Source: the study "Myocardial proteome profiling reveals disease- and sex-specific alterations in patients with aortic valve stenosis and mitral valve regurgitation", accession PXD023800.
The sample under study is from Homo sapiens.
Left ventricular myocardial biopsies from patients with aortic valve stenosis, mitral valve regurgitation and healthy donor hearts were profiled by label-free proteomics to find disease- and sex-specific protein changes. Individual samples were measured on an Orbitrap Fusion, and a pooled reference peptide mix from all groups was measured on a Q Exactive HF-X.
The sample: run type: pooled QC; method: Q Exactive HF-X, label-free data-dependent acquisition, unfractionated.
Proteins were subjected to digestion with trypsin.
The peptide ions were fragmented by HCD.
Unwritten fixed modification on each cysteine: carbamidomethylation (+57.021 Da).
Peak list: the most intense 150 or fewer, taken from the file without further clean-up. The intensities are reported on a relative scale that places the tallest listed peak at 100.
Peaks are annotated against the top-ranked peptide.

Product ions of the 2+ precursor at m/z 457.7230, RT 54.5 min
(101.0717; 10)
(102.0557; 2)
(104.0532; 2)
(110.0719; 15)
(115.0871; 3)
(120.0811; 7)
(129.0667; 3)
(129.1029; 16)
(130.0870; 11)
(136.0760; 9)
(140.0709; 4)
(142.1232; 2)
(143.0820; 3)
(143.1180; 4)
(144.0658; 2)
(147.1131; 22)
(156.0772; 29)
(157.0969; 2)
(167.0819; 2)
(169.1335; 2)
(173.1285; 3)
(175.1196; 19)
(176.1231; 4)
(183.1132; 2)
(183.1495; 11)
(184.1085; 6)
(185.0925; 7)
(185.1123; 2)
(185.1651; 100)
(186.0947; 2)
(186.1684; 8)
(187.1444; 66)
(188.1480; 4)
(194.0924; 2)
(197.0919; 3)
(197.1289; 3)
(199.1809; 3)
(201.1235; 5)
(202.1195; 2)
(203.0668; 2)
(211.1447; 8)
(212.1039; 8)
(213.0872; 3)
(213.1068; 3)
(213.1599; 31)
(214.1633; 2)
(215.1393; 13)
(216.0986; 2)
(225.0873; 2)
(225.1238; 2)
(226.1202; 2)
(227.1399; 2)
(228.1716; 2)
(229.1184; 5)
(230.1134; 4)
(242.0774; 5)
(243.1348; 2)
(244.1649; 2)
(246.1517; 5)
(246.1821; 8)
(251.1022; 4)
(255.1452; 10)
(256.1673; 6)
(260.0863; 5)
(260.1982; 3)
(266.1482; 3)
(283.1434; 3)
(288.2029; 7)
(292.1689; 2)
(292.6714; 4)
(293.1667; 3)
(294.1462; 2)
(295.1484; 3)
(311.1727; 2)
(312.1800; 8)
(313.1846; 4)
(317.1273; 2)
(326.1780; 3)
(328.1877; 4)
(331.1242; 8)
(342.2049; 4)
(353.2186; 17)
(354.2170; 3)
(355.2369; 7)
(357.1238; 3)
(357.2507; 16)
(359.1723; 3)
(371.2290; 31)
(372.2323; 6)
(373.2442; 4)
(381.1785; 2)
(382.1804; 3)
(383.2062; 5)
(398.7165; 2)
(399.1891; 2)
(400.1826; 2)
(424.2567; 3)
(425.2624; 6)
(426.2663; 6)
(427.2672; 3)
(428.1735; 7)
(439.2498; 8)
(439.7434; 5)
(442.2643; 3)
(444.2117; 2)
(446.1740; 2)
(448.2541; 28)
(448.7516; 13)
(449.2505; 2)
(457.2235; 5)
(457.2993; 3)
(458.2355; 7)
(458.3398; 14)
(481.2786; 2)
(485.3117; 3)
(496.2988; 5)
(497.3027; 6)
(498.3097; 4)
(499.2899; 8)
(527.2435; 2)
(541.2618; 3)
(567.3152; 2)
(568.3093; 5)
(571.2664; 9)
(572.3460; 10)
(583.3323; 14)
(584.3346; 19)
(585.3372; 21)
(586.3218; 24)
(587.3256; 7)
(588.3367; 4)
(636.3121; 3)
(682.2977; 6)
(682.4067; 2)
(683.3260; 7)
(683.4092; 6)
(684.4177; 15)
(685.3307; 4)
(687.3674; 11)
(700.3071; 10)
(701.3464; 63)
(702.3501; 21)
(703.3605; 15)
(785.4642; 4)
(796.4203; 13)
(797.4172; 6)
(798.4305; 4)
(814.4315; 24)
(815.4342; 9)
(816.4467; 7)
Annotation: 156.0772 is y1 +H | 255.1452 is y2 +V | 383.2062 is y4 +GA | 571.2664 is y6 +GM | 700.3071 is y7 +E | 215.1393 is b2 +TL | 682.2977 is y7-H2O | 197.1289 is b2-H2O | 187.1444 is a2 | 102.0557 is imm(E) | 104.0532 is imm(M) | 110.0719 is imm(H) | 188.1480 is a2 isotope
Assignment: TLEGMGAVH
Posterior probability: 85%
Modifications: none; Formula: C38H63N11O13S; Calculated mass: 913.4328 Da; Bond coverage: 5 of 8; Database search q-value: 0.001; Protein: Titin (TTN, Q8WZ42); Location: 31957-31965; Organism: Homo sapiens; Cleavage: one end was not made by the enzyme; Order taken from the database: T1-L2, G4-M5, G6-A7